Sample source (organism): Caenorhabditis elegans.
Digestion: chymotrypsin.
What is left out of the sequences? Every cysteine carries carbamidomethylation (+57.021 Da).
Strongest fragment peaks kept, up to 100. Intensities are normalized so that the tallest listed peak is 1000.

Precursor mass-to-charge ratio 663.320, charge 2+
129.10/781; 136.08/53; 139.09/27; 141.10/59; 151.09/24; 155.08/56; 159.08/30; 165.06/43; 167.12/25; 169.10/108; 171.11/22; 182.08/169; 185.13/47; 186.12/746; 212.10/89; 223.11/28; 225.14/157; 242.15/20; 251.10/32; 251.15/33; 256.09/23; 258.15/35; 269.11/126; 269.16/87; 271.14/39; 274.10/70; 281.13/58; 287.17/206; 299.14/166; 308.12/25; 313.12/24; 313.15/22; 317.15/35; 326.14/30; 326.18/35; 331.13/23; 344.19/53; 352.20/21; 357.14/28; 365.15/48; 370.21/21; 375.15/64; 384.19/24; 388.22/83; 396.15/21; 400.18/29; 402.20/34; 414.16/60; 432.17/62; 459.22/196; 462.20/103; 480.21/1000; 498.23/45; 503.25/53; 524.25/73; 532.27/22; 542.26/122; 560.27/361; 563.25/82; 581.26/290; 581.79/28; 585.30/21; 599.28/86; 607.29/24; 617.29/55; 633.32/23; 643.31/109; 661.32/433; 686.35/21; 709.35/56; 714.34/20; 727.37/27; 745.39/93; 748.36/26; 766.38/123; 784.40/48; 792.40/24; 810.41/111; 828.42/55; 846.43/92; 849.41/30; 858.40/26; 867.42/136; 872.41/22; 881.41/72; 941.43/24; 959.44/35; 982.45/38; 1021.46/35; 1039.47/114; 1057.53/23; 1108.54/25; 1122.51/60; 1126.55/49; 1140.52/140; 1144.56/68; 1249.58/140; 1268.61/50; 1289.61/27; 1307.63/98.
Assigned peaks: {"y_1": 182.08, "y_2": 269.11, "y_3": 326.14, "y_5": 480.21, "y_6": 581.26, "y_7": 709.35, "y_8": 766.38, "y_9": 867.42, "y_10": 982.45, "y_11": 1039.47, "y_12": 1140.52, "y_13": 1268.61, "b_2": 186.12, "b_3": 287.17, "b_4": 344.19, "b_5": 459.22, "b_6": 560.27, "b_7": 617.29, "b_8": 745.39, "b_9": 846.43, "b_12": 1057.53, "b_13": 1144.56, "y_2-18": 251.10, "y_3-18": 308.12, "y_4-18": 365.15, "y_5-18": 462.20, "y_6-18": 563.25, "y_8-18": 748.36, "y_9-18": 849.41, "y_11-18": 1021.46, "y_12-18": 1122.51, "b_2-17": 169.10, "b_3-18": 269.16, "b_4-18": 326.18, "b_6-18": 542.26, "b_7-18": 599.28, "b_8-18": 727.37, "b_9-18": 828.42, "b_13-18": 1126.55, "a_6": 532.27, "int. PG": 155.08, "int. TG": 159.08, "int. PGG": 212.10, "int. TGD-18": 256.09, "int. TGD": 274.10, "int. PGGS": 299.14, "int. TPGG": 313.15, "int. GDTG": 331.13, "int. TGDT": 375.15, "int. TGKT": 388.22, "int. KTGD": 402.20, "Imm-Y": 136.08}
Candidate sequences: {"GKTGDTGKTPGGSY": "confident, 99%"}
Modifications: none; Chemical formula: C55H88N16O22; Explained intensity: 65%; Protein: Cytotoxic granule-associated RNA binding protein tiar-1 (tiar-1, Q95QV8); Protein positions: 310-323; Taxon: Caenorhabditis elegans; Residues whose order the peaks leave open: P10-G11